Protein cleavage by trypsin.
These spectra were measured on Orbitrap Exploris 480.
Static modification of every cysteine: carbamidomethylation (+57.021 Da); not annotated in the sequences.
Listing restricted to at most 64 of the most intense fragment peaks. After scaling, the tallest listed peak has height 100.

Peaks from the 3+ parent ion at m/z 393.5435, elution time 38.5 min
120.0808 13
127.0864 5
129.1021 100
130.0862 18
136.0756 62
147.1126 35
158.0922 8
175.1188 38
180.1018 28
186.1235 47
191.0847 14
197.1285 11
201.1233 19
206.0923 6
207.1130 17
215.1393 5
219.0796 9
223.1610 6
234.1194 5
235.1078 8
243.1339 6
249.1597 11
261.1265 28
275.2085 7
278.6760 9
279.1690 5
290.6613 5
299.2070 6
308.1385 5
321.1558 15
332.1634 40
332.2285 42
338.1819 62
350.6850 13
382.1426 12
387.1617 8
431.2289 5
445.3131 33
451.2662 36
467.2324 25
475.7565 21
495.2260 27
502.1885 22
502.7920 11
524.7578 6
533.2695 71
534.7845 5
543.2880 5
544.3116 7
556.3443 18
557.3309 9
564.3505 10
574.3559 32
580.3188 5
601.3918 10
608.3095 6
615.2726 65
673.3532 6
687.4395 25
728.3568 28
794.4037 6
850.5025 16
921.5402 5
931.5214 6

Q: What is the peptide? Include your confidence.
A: IDRDDLIYR
Confidence in the match: near certain

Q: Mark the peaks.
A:
175.1188	y1
338.1819	y2
451.2662	y3
564.3505	y4
794.4037	y6
475.7565	y7(2+)
533.2695	y8(2+)
615.2726	b5
308.1385	b5(2+)
728.3568	b6
158.0922	y1-17
321.1558	y2-17
524.7578	y8-17(2+)
201.1233	a2
387.1617	internal-DRD
502.1885	internal-DRDD
136.0756	imm. Y

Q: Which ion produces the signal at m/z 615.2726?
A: m/z 615.2726 is due to b5, that is, the first 5 residues (IDRDD), charge 1+.

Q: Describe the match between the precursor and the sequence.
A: m/z calculated: 393.5437. Resulting error: -0.4 ppm.

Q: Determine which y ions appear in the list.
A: y1, y2, y3, y4, y6, y7 and y8.